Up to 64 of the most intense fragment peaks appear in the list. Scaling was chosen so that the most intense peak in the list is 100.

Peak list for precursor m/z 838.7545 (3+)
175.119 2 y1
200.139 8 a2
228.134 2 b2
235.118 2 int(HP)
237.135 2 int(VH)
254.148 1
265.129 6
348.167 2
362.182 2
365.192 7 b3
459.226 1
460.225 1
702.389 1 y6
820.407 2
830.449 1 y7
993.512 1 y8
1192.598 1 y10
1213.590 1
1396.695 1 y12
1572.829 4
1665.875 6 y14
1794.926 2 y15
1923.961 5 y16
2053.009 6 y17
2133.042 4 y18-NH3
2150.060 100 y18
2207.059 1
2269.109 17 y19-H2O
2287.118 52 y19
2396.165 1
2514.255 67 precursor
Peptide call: (cam)-AVHPEEELRGFAQYQQGIQTR, likely, 75%; else none of these, unlikely, 25%
Measured neutral mass: 2513.242 Da

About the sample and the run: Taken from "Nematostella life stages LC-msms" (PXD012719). The specimen is from Nematostella vectensis. Proteolytic enzyme: trypsin. Mass spectrometer used: Q Exactive. Peaks come from MaxQuant's processed lists, in which most multiply charged fragments are given as 1+.